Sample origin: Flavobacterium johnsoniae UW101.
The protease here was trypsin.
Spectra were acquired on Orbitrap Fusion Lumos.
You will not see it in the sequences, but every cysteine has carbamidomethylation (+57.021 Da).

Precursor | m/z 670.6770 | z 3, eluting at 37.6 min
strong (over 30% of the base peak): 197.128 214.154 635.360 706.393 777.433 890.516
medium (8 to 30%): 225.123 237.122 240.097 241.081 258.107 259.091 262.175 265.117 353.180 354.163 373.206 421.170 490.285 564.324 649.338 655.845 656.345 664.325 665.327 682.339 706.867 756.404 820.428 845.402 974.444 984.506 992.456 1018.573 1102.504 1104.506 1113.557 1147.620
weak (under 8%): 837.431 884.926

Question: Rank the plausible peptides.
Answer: QLEEVTYEQIAAAFNRK - 95%

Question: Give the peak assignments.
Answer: a2 = 214.15 | b2-NH3 = 225.12 | TY-CO internal = 237.12 | EQ-H2O internal = 240.10 | EE-H2O internal = 241.08 | EQ internal = 258.11 | EE internal = 259.09 | TY internal = 265.12 | b3-H2O = 353.18 | b3-NH3 = 354.16 | YEQ internal = 421.17 | y4 = 564.32 | y5 = 635.36 | y11++ = 655.85 | y11++ isotope = 656.35 | b6-H2O = 682.34 | y6 = 706.39 | y7 = 777.43 | y14++ = 820.43 | b7-H2O = 845.40 | y8 = 890.52 | b8-H2O = 974.44 | b8 = 992.46 | y9 = 1018.57 | b9-H2O = 1102.50 | y10 = 1147.62

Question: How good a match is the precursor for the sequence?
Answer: Calculated m/z: 670.6812; error: -6.3 ppm.

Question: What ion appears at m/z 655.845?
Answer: The ion at m/z 655.845 is y11++, corresponding to the last 11 residues (YEQIAAAFNRK), charge 2+.

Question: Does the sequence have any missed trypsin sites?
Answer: No cut occurred after R16, so the count is 1.